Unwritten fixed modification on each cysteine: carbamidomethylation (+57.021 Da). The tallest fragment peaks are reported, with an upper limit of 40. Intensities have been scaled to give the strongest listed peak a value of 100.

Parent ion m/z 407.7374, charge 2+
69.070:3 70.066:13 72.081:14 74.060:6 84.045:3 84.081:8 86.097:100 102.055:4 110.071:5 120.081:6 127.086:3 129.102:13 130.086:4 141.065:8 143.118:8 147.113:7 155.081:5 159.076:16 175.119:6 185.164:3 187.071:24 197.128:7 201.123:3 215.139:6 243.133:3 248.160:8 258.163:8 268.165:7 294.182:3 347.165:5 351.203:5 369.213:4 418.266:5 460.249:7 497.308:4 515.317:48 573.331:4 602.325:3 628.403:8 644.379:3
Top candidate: GEIPGLTK
Estimated probability: 0.95
Chemical formula: C36H63N9O12
Theoretical neutral mass: 813.4596 Da
Mass error: +0.8 ppm
Intensity explained: 79%
Neutral mass: 813.460 Da
Order not fixed by the main ion series: G1-E2, G5-L6
Assigned peaks:
  70.066 imm(P)
  74.060 imm(T)
  84.045 imm(E-H2O)
  84.081 imm(K-NH3)
  86.097 imm(L/I)
  102.055 imm(E)
  127.086 internal PG-CO
  129.102 y1-H2O
  130.086 y1-NH3
  147.113 y1
  155.081 internal PG
  159.076 a2
  187.071 b2
  197.128 internal LT-H2O
  201.123 y4-NH3++
  215.139 internal LT
  243.133 internal EI
  248.160 y2
  258.163 y5++
  268.165 internal IPG
  369.213 internal PGLT
  418.266 y4
  497.308 y5-H2O
  515.317 y5
  628.403 y6

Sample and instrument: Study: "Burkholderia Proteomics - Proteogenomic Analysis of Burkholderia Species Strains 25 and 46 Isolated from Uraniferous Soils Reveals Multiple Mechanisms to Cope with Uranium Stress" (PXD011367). Species: Burkholderia sp. H5.7(2011). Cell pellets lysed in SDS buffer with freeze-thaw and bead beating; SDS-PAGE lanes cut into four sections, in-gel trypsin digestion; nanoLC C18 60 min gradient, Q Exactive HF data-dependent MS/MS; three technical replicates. Recorded for this sample: strain: SRS-46; genome: SAMN08567954; material: cells; treatment: uranyl nitrate; dose: 1000 µM uranium; time: 1 day; medium: 4 M medium with 0.04% yeast extract. Proteolysis was carried out with trypsin.